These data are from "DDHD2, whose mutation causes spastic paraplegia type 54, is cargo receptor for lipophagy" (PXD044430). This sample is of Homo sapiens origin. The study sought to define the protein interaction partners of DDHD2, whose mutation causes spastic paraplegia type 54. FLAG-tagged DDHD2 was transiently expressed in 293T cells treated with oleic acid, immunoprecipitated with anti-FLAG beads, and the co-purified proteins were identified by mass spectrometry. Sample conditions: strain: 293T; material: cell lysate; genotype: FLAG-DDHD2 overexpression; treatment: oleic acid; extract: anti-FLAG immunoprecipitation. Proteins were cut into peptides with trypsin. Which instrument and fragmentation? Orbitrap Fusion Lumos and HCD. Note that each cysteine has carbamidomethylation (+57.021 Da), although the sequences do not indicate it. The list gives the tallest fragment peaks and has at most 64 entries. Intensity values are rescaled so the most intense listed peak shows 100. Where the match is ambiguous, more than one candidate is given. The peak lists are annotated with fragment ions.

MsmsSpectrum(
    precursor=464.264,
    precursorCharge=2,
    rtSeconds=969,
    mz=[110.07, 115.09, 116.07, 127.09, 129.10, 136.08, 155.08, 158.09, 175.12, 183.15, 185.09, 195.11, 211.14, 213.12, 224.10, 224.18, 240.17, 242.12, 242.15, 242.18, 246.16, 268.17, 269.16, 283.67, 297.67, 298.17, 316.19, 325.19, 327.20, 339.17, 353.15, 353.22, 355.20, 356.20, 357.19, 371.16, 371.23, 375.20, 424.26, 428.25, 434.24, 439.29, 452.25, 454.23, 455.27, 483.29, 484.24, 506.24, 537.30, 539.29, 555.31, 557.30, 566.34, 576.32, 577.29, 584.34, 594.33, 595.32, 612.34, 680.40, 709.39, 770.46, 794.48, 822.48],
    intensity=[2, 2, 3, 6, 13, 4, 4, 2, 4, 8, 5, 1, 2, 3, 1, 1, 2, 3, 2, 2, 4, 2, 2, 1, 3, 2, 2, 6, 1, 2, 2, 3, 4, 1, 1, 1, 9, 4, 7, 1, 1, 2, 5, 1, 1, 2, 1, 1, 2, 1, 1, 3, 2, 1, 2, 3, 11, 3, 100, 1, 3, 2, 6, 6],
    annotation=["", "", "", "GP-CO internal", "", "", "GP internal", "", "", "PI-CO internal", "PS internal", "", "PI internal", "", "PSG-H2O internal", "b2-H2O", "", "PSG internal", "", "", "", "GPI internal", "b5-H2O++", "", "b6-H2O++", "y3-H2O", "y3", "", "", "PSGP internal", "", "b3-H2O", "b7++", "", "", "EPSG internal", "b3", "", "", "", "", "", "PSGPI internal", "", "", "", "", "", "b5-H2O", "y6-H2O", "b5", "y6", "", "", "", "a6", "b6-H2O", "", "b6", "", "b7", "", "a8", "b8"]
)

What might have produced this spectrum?
KLEPSGPIS [0.99]

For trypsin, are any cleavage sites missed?
Number missed: 1, directly after K1.

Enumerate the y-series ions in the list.
y3 and y6.

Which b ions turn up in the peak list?
b3, b5, b6, b7 and b8.